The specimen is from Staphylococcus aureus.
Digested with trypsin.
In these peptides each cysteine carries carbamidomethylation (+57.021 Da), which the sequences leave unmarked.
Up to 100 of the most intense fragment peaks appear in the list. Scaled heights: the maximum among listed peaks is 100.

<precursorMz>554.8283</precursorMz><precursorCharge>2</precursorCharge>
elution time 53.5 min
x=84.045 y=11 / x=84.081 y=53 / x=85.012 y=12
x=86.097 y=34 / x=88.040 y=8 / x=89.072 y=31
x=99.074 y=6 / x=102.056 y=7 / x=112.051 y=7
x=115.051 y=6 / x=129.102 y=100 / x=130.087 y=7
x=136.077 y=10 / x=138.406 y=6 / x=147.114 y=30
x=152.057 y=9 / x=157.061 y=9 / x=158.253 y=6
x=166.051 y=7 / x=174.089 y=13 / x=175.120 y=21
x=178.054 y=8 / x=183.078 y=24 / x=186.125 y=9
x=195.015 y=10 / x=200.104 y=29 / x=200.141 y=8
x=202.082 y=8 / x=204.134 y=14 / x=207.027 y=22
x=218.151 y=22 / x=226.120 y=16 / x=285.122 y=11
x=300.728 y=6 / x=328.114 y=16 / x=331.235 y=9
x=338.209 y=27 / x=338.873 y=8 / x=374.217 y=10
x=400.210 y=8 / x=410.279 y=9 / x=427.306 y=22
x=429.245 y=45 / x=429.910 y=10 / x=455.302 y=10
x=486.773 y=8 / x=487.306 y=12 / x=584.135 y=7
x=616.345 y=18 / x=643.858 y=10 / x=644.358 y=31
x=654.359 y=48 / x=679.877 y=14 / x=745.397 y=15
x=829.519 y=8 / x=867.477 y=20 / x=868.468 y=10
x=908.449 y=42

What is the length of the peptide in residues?
Peptide length = 10 residues.

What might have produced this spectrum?
KINVPQPQGK, confident

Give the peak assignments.
y1+: 147.114
y2+: 204.134
y4+: 429.245
y6+: 654.359
y8+: 867.477
b4+: 455.302
y1-H2O+: 129.102
y1-NH3+: 130.087
y2-H2O+: 186.125
a4+: 427.306
imm. Q-NH3: 84.045
imm. K-NH3: 84.081
imm. L/I: 86.097

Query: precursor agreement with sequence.
The calculated m/z is 554.8273, so the error is +1.8 ppm.